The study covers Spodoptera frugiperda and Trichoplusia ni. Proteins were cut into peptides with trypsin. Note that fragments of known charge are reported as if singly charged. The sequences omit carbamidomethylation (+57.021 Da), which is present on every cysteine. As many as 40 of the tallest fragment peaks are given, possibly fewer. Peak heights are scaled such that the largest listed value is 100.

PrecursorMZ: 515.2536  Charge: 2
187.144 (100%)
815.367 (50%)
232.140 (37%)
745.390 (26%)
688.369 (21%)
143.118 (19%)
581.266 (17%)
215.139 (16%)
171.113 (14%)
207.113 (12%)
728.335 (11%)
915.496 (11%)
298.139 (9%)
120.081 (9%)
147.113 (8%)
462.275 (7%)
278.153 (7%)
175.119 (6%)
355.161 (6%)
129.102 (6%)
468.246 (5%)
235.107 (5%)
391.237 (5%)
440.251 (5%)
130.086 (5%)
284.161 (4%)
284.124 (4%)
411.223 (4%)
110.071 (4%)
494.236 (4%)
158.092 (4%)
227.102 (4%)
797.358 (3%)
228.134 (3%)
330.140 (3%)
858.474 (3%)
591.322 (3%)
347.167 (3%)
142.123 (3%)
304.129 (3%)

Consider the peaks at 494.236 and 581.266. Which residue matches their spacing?
The interval measures 87.030 and matches serine (S), residue mass 87.032.

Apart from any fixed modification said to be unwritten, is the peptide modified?
No, nothing to report.

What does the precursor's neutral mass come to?
Applying (m/z − 1.00728) × 2 yields 1028.493 Da.

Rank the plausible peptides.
{"TLSFSFDGR": "high"}

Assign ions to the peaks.
175.12: y1 +R, 232.14: y2 +G, 347.17: y3 +D, 494.24: y4 +F, 581.27: y5 +S, 728.34: y6 +F, 815.37: y7 +S, 215.14: b2 +TL, 158.09: y1-NH3, 330.14: y3-NH3, 797.36: y7-H2O, 284.16: b3-H2O, 187.14: a2, 207.11: internal-SF-CO, 235.11: internal-SF, 120.08: F immonium